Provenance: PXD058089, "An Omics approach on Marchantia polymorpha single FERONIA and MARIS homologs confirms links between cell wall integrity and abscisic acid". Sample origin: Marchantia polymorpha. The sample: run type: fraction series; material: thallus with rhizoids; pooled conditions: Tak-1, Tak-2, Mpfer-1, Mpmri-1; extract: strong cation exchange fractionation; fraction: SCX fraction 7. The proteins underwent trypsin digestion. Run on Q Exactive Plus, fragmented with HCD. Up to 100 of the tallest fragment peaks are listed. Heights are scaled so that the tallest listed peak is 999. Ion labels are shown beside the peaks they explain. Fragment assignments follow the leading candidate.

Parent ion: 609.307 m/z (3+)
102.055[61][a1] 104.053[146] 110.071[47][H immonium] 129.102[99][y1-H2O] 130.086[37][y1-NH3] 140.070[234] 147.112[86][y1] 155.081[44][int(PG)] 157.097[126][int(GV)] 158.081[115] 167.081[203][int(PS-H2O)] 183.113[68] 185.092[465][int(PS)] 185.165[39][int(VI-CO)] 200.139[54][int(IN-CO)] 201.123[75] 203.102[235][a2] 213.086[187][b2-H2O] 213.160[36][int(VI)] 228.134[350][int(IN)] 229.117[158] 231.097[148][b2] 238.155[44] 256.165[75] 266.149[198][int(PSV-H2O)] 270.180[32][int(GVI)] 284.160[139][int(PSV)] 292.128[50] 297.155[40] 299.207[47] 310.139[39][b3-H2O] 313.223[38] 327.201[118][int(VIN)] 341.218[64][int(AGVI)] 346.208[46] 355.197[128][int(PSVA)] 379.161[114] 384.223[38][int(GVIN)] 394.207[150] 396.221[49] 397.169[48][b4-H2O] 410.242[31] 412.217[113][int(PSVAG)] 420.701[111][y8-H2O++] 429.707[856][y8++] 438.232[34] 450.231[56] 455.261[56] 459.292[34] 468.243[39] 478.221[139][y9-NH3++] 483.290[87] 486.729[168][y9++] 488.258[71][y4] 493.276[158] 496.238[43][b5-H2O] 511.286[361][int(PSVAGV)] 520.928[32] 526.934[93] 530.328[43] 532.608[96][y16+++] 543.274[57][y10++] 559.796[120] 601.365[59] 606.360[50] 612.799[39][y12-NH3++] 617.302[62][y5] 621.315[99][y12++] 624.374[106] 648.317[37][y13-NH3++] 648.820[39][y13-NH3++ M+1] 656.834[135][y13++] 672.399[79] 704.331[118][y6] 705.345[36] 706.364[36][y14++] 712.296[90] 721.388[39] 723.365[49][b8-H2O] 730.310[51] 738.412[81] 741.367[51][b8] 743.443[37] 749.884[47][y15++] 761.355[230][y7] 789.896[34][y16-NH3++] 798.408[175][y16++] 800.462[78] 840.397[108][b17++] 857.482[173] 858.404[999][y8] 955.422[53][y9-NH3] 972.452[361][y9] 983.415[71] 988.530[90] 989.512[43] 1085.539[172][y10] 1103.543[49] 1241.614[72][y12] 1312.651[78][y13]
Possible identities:
* ETPSVAGVINPGSEGFHK: 99%
Chemical formula: C80H124N22O27
Cleavages seen: 13 of 17
Order not fixed by the main ion series: E1-T2, G7-V8, G15-H17
Likely also present: IDMGGAAAAIGAAK [z=2] - b2 229.117, y4 346.208, y5 459.292, y6 530.328, y7 601.365, y8 672.399, y9 743.443, y10 800.462, y11 857.482, y13 1103.543